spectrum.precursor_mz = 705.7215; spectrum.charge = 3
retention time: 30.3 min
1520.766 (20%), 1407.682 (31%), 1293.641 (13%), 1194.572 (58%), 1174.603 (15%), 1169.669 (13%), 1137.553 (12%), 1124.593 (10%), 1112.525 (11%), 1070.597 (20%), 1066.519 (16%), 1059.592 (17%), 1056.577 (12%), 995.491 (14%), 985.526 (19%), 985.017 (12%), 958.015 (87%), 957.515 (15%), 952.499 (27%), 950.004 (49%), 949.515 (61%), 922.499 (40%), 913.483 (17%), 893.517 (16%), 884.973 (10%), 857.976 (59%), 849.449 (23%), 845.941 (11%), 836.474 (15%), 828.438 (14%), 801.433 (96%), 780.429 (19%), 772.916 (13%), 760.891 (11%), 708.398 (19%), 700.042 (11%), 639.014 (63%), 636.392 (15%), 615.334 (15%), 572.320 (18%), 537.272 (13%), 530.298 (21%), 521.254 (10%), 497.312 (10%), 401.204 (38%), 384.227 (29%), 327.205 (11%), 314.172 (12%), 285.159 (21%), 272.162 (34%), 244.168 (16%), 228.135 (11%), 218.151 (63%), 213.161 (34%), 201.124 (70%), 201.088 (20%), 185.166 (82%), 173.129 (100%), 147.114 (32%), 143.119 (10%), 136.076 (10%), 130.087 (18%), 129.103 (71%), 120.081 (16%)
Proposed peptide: SLAELGEKIDGVTRGEIEAK
Confidence: very high
Elemental formula: C90H155N25O33 | Calculated mass: 2114.1219 Da | Mass error: +9.8 ppm | Explained intensity: 62% | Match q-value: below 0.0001 | Order not fixed by the main ion series: S1-L2, G11-I17
Ions assigned: 147.114 is y1+, 218.151 is y2+, 1059.592 is y10+, 530.298 is y10++, 1174.603 is y11+, 708.398 is y13++, 772.916 is y14++, 801.433 is y15++, 857.976 is y16++, 922.499 is y17++, 615.334 is y17+++, 958.015 is y18++, 639.014 is y18+++, 201.124 is b2+, 272.162 is b3+, 401.204 is b4+, 828.438 is b8+, 1056.577 is b10+, 884.973 is b17++, 949.515 is b18++, 985.017 is b19++, 129.103 is y1-H2O+, 130.087 is y1-NH3+, 985.526 is y9-NH3+, 849.449 is y16-NH3++, 913.483 is y17-H2O++, 173.129 is a2+, 244.168 is a3+, 700.042 is p-NH3+++, 201.088 is internal AE, 314.172 is internal LAE
Likely also present: IVGGVAVINVGAATETEMKEK, 3+, precursor 706.05. Ions: 213.161 is b2+, 327.205 is b4+, 497.312 is b6+, 1066.519 is y9+, 1137.553 is y10+, 1194.572 is y11+, 1293.641 is y12+, 1407.682 is y13+, 1520.766 is y14+

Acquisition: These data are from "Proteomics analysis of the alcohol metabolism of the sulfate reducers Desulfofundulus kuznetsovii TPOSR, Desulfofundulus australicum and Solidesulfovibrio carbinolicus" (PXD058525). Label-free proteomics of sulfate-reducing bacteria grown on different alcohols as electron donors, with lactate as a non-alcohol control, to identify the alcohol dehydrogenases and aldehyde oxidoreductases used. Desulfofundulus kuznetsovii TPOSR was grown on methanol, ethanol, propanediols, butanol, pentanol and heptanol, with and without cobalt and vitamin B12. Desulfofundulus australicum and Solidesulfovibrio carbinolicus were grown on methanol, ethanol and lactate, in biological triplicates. Proteolytic enzyme: trypsin. Instrument: Orbitrap Exploris 480, HCD.